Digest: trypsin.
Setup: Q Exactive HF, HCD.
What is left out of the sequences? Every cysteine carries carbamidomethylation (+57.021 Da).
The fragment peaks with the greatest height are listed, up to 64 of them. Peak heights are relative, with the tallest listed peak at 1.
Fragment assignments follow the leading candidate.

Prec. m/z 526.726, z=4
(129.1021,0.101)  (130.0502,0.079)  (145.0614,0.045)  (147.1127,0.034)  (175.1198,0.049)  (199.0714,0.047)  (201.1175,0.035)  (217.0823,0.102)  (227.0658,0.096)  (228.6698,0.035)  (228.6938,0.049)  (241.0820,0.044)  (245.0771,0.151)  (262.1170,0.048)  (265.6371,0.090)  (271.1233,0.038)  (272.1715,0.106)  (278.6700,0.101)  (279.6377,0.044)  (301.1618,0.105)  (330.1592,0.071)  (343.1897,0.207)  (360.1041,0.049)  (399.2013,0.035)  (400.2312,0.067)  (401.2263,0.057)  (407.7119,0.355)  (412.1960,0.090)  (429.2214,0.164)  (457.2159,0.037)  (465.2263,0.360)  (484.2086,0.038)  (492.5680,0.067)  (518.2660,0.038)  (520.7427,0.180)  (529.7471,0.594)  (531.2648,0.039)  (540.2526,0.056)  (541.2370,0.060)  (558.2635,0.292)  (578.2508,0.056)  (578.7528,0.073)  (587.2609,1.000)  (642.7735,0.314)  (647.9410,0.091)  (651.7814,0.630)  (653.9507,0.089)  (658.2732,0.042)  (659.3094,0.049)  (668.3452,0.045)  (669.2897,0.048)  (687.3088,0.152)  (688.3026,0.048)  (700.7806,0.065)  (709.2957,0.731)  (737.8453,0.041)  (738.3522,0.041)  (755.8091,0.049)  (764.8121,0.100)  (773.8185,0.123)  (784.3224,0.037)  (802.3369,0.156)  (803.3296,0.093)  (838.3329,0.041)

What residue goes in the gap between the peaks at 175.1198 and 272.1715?
The gap equals 97.0517 and corresponds to proline (P), which has a residue mass of 97.0528.

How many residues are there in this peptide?
Its length is 17 residues.

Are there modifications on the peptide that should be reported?
None to report.

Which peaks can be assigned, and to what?
587.2609: y9++
709.2957: y11++
651.7814: y10++
529.7471: y8++
465.2263: y7++
407.7119: y6++
642.7735: y10-H2O++
558.2635: b5
343.1897: y5++
520.7427: y8-H2O++
429.2214: b4
802.3369: b7
687.3088: b6
245.0771: internal ED
773.8185: y12++
272.1715: y2
301.1618: b3
217.0823: internal ED-CO
278.6700: y4++
764.8121: y12-H2O++
227.0658: internal ED-H2O
412.1960: b4-NH3
653.9507: y15+++
578.7528: y9-NH3++
400.2312: y3
700.7806: y11-NH3++
541.2370: b5-NH3
401.2263: a4
578.2508: y9-H2O++
540.2526: b5-H2O
175.1198: y1
659.3094: a6
360.1041: internal DED
669.2897: b6-H2O
145.0614: b2
668.3452: y5-NH3
279.6377: b5++
838.3329: y13++
271.1233: b5-NH3++
784.3224: b7-H2O
399.2013: y6-NH3++

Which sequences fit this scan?
GSRQEEDEDEDEERQPR
Estimated confidence: 99%